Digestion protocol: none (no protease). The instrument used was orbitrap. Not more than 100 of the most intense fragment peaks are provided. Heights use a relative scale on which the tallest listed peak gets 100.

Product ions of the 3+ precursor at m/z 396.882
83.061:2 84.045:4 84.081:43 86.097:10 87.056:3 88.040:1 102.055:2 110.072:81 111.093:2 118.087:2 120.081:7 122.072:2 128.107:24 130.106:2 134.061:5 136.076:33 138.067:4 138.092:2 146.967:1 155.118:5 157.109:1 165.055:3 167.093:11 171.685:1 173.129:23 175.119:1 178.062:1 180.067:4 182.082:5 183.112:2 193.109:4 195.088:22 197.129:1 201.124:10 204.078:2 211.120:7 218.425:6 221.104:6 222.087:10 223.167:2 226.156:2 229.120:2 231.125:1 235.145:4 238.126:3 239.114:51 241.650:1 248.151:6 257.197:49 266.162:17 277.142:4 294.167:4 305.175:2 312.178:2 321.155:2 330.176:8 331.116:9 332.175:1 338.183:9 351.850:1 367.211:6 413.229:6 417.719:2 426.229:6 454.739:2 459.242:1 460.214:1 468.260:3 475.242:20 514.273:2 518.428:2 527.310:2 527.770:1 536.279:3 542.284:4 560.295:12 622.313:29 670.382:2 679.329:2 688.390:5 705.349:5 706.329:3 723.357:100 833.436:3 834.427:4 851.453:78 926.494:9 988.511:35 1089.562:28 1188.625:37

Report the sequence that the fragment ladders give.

The neutral mass is 1187.624 Da for the 3+ precursor at m/z 396.882.

From a start of water plus a proton (19.018), the y ions read from the C-terminal end:
y1 182.082: +163.064 = Y
y3 475.242: +293.160 = a gap that fits H + R (order open)
y4 622.313: +147.071 = F
y5 723.357: +101.044 = T
y7 988.511: +265.154 = a gap that fits H + K (order open)
y8 1089.562: +101.051 = T
From: last y ion; to: whole peptide (MH+); difference: 99.07 = V

From a start of one proton (1.007), the b ions read from the N-terminal end:
b2 201.124: +200.117 = a gap that fits L/I + S, or T + V (order open)
b3 338.183: +137.059 = H
b(n) 851.453: +513.270 = an unassigned stretch
From the end of the b ladder to the whole peptide (MH+, less water): 319.17 = a gap that fits R + Y (order open)

The complement of y 723.357 lies 128.10 from b 338.183: K
The complement of y 475.242 lies 137.06 from b 851.453: H
The complement of y 182.082 lies 156.10 from b 851.453: R

Assigned peptide VTHKTFHRY, theoretical mass 1187.620 Da.

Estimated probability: 99%
Labelled peaks:
* 723.357 = y5
* 110.072 = immonium H
* 851.453 = b7
* 239.114 = internal TH
* 84.081 = immonium K-NH3
* 1188.625 = parent
* 988.511 = y7
* 136.076 = immonium Y
* 622.313 = y4
* 1089.562 = y8
* 173.129 = a2
* 475.242 = y3
* 266.162 = internal HK
* 201.124 = b2
* 338.183 = b3
* 330.176 = y7+++
* 120.081 = immonium F
* 211.120 = internal TH-CO
* 221.104 = internal TH-H2O
* 426.229 = b7++
* 367.211 = internal THK
* 705.349 = y5-H2O
* 182.082 = y1
* 542.284 = internal TFHR
* 834.427 = b7-NH3
* 294.167 = internal HR
* 706.329 = y5-NH3
* 468.260 = internal THKT
* 536.279 = y8-H2O++
* 833.436 = b7-H2O
* 238.126 = y3++
* 183.112 = b2-H2O
* 321.155 = y2-NH3
* 417.719 = b7-NH3++